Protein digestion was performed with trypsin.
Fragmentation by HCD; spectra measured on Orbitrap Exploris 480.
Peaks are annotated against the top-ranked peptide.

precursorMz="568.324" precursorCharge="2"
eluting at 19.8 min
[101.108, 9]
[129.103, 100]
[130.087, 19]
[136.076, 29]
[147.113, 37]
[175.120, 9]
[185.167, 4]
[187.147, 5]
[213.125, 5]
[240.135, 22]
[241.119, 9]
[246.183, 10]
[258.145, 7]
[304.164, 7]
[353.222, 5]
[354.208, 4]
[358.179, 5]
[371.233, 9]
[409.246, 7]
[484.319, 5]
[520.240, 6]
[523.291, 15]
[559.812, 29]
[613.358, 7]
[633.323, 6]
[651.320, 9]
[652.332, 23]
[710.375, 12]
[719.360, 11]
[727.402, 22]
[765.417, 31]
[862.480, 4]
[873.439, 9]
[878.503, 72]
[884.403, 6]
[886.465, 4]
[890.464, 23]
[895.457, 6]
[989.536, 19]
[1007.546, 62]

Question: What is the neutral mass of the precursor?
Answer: It is 1134.633 Da, since (m/z − 1.00728) × 2 gives that value.

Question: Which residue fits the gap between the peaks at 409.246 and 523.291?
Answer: Here the gap is 114.045, a match for asparagine (N) with its residue mass of 114.043.

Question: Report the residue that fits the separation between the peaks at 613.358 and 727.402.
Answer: A residue mass of 114.043, that of asparagine (N), matches the observed gap of 114.044.

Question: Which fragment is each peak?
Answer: [(101.108, "a1"), (129.103, "y1-H2O"), (130.087, "y1-NH3"), (136.076, "imm. Y"), (147.113, "y1"), (240.135, "b2-H2O"), (241.119, "b2-NH3"), (246.183, "y2"), (258.145, "b2"), (353.222, "b3-H2O"), (354.208, "b3-NH3"), (371.233, "b3"), (409.246, "y3"), (484.319, "b4"), (520.240, "internal LENY"), (523.291, "y4"), (559.812, "p-NH3++"), (613.358, "b5"), (652.332, "y5"), (710.375, "b6-NH3"), (727.402, "b6"), (765.417, "y6"), (873.439, "b7-NH3"), (878.503, "y7"), (890.464, "b7"), (989.536, "b8"), (1007.546, "y8")]

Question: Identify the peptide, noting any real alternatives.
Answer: KELLENYVK [0.99]

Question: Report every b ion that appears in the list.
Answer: b2, b3, b4, b5, b6, b7 and b8.

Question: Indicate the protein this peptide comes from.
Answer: Ribonuclease Y (rny, Q728D2, Nitratidesulfovibrio vulgaris), residues 434 to 442.

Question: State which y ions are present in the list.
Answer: y1, y2, y3, y4, y5, y6, y7 and y8.